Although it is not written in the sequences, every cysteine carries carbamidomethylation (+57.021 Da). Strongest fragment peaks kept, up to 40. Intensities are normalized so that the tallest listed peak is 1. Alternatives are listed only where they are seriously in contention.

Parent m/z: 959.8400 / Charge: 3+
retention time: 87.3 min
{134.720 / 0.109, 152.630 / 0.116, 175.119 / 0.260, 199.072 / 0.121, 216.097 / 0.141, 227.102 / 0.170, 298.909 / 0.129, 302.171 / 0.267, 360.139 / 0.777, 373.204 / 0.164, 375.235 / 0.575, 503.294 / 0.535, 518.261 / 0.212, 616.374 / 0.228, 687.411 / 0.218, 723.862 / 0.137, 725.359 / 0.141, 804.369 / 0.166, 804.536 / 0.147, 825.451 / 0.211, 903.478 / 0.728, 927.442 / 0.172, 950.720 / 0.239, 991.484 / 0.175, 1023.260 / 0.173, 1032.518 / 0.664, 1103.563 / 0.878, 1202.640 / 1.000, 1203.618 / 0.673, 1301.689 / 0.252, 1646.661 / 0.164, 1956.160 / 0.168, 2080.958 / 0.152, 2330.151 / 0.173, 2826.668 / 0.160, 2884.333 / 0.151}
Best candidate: TTVAYVINEASQGQLVVAESEALQSLR selected as M+1 (confidence 0.85); anything else (confidence 0.15)
Mods: none; Molecular formula: C124H206N34O44; Matched intensity: 57%; Bond coverage: 12 of 26; From protein: Mitogen-activated protein kinase kinase kinase 5 (MAP3K5, Q99683); Protein positions: 91-117; Observed mass: 2876.498 Da (M+1 peak); Order taken from the database: T1-V3, Y5-L15, S20-E21, S25-L26
Assignments:
1202.640 y11
1103.563 y10
903.478 y8
1032.518 y9
375.235 y3
503.294 y4
302.171 b3
175.119 y1
1301.689 y12
616.374 y5
687.411 y6
518.261 b5-H2O
373.204 b4
216.097 int. SQ

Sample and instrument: The sample material stems from Homo sapiens. Sample details: tag: FLAG. Proteins were cut into peptides with trypsin. The technique used to fragment the peptides was HCD.